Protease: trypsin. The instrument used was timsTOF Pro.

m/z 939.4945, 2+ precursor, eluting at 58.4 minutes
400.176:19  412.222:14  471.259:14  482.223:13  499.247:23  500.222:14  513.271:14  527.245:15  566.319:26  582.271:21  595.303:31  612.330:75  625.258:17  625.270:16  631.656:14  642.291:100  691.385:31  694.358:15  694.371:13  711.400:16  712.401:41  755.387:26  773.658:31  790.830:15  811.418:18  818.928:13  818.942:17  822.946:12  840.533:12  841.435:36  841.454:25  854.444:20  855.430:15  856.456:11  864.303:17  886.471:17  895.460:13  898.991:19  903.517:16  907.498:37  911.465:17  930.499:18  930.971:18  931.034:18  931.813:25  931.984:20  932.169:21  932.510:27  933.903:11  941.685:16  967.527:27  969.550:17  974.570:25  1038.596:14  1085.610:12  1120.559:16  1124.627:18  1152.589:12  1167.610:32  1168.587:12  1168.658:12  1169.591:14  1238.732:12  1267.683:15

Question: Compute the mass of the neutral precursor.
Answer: Applying (m/z − 1.00728) × 2 yields 1876.974 Da.

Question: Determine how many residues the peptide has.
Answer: Residue count: 16.

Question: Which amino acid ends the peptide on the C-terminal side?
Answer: Residue: lysine (K).

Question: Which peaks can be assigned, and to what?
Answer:
m/z 642.291: y5
m/z 755.387: y6
m/z 854.444: y7
m/z 967.527: y8
m/z 1038.596: y9
m/z 1167.610: y10
m/z 818.942: y14^2+
m/z 499.247: b4
m/z 612.330: b5
m/z 711.400: b6
m/z 911.465: b8
m/z 625.270: y5-NH3
m/z 691.385: y6-CH4SO
m/z 974.570: y9-CH4SO
m/z 482.223: b4-NH3
m/z 595.303: b5-NH3
m/z 694.371: b6-NH3
m/z 930.499: p-H2O^2+

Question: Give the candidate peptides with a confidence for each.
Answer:
1. QIQELVEAIVLPM[+15.9949]NHK: highly likely, 90%

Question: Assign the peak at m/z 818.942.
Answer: The peak at m/z 818.942 is y14^2+: the last 14 residues (QELVEAIVLPMNHK), charge 2+.

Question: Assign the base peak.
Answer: The ion y5 gives the peak at m/z 642.291; it corresponds to the last 5 residues (PMNHK), charge 1+.

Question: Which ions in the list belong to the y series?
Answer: y5, y6, y7, y8, y9, y10 and y14.